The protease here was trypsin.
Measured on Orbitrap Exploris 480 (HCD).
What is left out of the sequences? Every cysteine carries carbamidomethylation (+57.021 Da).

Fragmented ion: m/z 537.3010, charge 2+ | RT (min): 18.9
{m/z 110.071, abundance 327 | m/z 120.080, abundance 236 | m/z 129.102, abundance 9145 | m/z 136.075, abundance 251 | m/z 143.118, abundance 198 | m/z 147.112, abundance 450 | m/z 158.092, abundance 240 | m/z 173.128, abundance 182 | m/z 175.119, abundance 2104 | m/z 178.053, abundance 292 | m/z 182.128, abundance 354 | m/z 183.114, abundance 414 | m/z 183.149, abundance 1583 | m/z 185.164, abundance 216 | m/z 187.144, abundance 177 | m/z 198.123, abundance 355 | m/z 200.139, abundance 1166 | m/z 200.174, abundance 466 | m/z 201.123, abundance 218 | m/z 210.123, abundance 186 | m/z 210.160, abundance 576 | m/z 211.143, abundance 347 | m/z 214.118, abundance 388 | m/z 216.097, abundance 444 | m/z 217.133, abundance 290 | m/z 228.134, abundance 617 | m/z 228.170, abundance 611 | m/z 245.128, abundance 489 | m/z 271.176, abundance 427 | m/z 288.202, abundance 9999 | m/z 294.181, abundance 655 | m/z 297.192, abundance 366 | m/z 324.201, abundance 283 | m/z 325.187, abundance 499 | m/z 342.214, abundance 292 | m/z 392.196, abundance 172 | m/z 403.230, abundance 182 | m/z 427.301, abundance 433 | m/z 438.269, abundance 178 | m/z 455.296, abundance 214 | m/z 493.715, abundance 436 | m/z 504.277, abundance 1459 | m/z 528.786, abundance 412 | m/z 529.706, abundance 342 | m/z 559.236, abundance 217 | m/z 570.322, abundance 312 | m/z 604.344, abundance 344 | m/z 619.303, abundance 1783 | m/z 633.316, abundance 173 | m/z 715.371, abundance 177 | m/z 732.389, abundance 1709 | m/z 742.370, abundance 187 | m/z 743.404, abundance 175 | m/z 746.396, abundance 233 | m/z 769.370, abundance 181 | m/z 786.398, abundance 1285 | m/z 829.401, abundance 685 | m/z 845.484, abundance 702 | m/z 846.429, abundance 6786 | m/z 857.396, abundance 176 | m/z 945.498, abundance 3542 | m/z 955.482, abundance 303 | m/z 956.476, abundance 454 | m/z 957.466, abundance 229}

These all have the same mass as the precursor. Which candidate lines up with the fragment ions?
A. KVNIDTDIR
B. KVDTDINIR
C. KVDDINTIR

KVNIDTDIR (A).

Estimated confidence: 99%
Ion assignments: 175.119 = y(1) | 288.202 = y(2) | 403.230 = y(3) | 504.277 = y(4) | 619.303 = y(5) | 732.389 = y(6) | 846.429 = y(7) | 945.498 = y(8) | 228.170 = b(2) | 342.214 = b(3) | 455.296 = b(4) | 570.322 = b(5) | 786.398 = b(7) | 158.092 = y(1)-NH3 | 271.176 = y(2)-NH3 | 829.401 = y(7)-NH3 | 210.160 = b(2)-H2O | 211.143 = b(2)-NH3 | 324.201 = b(3)-H2O | 325.187 = b(3)-NH3 | 438.269 = b(4)-NH3 | 769.370 = b(7)-NH3 | 200.174 = a(2) | 427.301 = a(4) | 528.786 = parent-NH3++ | 200.139 = int. NI-CO | 214.118 = int. VN | 228.134 = int. NI